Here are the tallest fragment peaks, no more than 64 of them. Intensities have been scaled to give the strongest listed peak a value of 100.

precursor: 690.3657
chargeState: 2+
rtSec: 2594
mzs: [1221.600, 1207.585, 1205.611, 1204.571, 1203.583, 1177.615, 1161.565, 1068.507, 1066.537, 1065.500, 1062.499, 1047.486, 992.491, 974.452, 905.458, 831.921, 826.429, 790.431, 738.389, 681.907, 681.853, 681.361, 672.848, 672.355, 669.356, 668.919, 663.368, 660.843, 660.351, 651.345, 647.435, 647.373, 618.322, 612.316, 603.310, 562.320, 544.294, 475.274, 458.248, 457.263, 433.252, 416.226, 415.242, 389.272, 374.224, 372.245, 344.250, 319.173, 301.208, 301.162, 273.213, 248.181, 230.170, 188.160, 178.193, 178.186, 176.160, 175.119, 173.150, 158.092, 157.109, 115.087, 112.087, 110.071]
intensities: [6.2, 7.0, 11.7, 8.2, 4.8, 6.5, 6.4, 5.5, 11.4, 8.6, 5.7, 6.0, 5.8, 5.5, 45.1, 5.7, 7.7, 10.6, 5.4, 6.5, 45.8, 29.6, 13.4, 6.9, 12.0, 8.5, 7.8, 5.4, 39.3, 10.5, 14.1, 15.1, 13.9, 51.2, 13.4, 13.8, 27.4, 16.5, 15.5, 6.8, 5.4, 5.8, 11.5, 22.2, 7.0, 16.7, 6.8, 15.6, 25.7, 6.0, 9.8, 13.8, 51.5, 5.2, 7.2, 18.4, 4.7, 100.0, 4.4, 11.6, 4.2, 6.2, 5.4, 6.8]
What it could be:
  (tmt)-AAW(kyn)EVDSGRR (confidence 0.90)
Formula: C55[13C]4H95N18[15N]O19 | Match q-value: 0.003 | From protein: Medium-chain specific acyl-CoA dehydrogenase, mitochondrial (ACADM, P11310)
Peak assignments: 175.119 (y1) | 475.274 (y4) | 301.208 (b1) | 372.245 (b2) | 562.320 (b3) | 790.431 (b5) | 905.458 (b6) | 992.491 (b7) | 1205.611 (b9) | 603.310 (b9 2+) | 157.109 (y1-H2O) | 158.092 (y1-NH3) | 457.263 (y4-H2O) | 458.248 (y4-NH3) | 1062.499 (y9-NH3) | 273.213 (a1) | 344.250 (a2) | 1177.615 (a9) | 681.361 (parent-H2O 2+) | 681.853 (parent-NH3 2+) | 301.162 (int. SGR) | 112.087 (Imm-R-NH3) | 230.170 (tag ion)

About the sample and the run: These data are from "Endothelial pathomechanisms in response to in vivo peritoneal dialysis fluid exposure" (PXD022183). Organism(s): Homo sapiens. Digested with trypsin. Instrument and fragmentation method: Q Exactive, HCD.